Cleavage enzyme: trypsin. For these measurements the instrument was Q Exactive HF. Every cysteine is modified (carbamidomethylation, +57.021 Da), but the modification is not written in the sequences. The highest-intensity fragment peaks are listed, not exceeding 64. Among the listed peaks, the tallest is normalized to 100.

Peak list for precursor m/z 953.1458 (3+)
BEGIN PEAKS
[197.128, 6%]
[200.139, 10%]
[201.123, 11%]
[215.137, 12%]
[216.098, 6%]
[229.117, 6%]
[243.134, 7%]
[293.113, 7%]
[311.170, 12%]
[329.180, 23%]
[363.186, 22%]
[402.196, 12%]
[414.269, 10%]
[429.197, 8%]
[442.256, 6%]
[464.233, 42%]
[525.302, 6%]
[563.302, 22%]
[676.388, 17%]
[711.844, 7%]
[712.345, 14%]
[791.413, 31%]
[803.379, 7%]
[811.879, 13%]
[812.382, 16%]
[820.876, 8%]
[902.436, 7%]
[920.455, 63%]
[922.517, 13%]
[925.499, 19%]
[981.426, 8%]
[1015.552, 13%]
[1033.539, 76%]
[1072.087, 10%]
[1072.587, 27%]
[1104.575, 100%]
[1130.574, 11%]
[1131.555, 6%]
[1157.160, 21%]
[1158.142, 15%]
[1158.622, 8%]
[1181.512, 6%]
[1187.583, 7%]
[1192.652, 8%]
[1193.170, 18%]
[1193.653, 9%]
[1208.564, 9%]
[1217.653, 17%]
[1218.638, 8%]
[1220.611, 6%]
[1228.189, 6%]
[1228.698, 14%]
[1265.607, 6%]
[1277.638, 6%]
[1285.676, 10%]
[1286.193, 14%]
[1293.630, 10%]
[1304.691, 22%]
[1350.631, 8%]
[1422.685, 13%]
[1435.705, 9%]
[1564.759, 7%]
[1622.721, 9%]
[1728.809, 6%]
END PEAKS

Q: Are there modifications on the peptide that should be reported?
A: No modifications to list.

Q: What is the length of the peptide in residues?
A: 25 amino acid residues.

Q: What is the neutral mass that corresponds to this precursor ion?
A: 2856.416 Da [(m/z − 1.00728) × 3].

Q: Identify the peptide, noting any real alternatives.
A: LTNLTGESKWYEMSIAIEDIVTSEK (confidence 99%)

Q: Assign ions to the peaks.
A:
y10 1104.58
y9 1033.54
y8 920.46
y4 464.23
y7 791.41
b3 329.18
y12 1304.69
y3 363.19
y5 563.30
y11 1217.65
y6 676.39
b14-18(2+) 13C 812.38
b7-17 712.35
b14-18(2+) 811.88
b12 1422.69
b3-18 311.17
b2 215.14
internal GESK 402.20
b10 1130.57
internal SI 201.12
a4 414.27
b11 1293.63
y13 1435.71
b14-18 1622.72
y21(2+) 1208.56
b14(2+) 820.88
internal AIED 429.20
y8-18 902.44
b12(2+) 711.84
y14 1564.76
internal IE 243.13
internal YE 293.11
internal DI 229.12
b2-18 197.13
internal TN 216.10
b5-18 525.30
b4 442.26

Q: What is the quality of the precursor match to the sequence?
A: The theoretical value, m/z 953.1440, yields a relative error of +1.8 ppm.

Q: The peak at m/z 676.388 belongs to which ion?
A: m/z 676.388 is due to y6, that is, the last 6 residues (IVTSEK), charge 1+.